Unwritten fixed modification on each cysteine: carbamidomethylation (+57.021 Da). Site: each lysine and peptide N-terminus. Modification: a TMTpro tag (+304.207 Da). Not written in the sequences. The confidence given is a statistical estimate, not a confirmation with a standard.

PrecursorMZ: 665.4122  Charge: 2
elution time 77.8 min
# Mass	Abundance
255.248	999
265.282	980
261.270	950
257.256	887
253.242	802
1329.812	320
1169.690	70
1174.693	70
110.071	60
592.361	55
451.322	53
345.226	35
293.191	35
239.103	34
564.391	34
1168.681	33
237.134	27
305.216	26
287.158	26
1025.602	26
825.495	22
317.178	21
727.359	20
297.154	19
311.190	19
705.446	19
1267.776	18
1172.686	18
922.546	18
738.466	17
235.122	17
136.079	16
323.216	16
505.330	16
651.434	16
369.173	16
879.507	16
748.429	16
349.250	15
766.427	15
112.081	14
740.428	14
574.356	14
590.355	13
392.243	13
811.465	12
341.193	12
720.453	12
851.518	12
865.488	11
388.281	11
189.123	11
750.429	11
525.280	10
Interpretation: SLSSSLK (prob. 80%) / SISSSLK (prob. 10%)
I/L variants: identical fragment masses.
Neutral mass: 1328.810 Da
Fragment matches, taking the likeliest candidate:
mz,ion
305.216,whole tag
392.243,b1
451.322,y1
505.330,b2
574.356,b3-H2O
592.361,b3
651.434,y3
720.453,y4-H2O
738.466,y4
766.427,b5
825.495,y5
851.518,a6
879.507,b6
1329.812,parent

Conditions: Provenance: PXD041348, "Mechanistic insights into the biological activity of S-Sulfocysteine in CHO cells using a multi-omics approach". The sample originates from Cricetulus griseus. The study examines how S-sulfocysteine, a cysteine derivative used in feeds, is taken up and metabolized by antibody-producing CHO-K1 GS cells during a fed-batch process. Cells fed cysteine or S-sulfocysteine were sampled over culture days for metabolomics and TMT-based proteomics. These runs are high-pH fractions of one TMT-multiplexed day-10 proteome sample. Experimental condition: run type: fraction series; strain: CHO-K1 GS; material: cells; extract: tryptic peptides, high pH reversed-phase fraction; fraction: fraction 4. Enzyme: trypsin. The instrument was timsTOF Pro.